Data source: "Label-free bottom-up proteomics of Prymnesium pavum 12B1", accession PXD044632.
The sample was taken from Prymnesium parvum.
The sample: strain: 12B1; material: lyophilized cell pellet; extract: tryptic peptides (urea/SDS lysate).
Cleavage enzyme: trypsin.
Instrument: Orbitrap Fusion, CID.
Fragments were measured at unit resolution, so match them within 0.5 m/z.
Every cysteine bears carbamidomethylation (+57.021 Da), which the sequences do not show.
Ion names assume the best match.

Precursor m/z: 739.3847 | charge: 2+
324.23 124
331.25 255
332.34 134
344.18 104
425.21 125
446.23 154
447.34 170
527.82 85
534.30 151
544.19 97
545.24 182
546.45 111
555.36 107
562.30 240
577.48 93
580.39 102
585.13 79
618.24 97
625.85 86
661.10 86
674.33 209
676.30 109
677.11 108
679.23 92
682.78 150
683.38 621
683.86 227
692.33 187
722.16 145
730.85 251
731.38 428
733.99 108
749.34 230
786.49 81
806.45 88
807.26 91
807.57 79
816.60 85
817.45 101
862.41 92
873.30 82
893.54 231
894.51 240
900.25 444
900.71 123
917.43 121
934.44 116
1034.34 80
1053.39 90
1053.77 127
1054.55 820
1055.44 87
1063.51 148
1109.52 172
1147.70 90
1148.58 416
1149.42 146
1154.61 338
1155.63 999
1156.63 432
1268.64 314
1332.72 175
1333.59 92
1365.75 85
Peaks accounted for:
| m/z | ion |
|---|---|
| 331.25 | y3 +LAK |
| 446.23 | y4 +D |
| 545.24 | y5 +V |
| 692.33 | y6 +F |
| 806.45 | y7 +N |
| 893.54 | y8 +S |
| 447.34 | y8^2+ |
| 1053.39 | y9 +C |
| 1154.61 | y10 +T |
| 324.23 | b3 +LPI |
| 425.21 | b4 +T |
| 585.13 | b5 +C |
| 786.49 | b7 +SN |
| 1147.70 | b10 +FVD |
Shortlist:
#1 LPITCSNFVDLAK (confident, 99%)
Monoisotopic mass: 1476.7647 Da; Mass error: -6.6 ppm; Share of listed intensity explained: 18%; Bonds covered: 8 of 12; Species: Prymnesium parvum; Neutral mass: 1476.755 Da